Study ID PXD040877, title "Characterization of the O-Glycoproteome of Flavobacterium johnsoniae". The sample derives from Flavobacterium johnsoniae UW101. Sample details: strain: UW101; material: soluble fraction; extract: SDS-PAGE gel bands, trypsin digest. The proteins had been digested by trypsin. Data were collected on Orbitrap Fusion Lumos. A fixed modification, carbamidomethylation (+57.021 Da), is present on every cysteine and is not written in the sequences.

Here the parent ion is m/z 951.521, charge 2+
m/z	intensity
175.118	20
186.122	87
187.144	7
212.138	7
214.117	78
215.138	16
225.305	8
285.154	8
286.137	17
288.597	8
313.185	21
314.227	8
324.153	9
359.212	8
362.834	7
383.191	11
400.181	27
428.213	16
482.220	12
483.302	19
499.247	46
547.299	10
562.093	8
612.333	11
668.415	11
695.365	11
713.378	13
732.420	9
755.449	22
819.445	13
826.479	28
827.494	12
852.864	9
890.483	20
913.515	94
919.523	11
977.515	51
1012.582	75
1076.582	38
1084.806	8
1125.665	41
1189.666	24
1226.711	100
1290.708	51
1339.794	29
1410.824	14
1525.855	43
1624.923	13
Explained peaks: 175.118: y(1) | 547.299: y(4) | 732.420: y(6) | 819.445: y(7) | 890.483: y(8) | 977.515: y(9) | 1076.582: y(10) | 1189.666: y(11) | 1290.708: y(12) | 214.117: b(2) | 313.185: b(3) | 428.213: b(4) | 499.247: b(5) | 612.333: b(6) | 713.378: b(7) | 483.302: y(4)-CH4SO | 668.415: y(6)-CH4SO | 755.449: y(7)-CH4SO | 826.479: y(8)-CH4SO | 913.515: y(9)-CH4SO | 1012.582: y(10)-CH4SO | 1125.665: y(11)-CH4SO | 1226.711: y(12)-CH4SO | 1339.794: y(13)-CH4SO | 1525.855: y(15)-CH4SO | 1624.923: y(16)-CH4SO | 482.220: b(5)-NH3 | 695.365: b(7)-H2O | 186.122: a(2) | 919.523: prec-CH4SO^2 | 187.144: int. IT-CO | 215.138: int. IT | 286.137: int. VDA
Putative peptide: NVVDAITLVSASGKPM(ox)KR (confidence 0.99)
PTMs: oxidation on M16; Matched intensity: 87%; Bonds covered: 13 of 17; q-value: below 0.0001; Taxon: Flavobacterium johnsoniae; Stretches of unproven order: N1-V2, G13-K14, P15-K17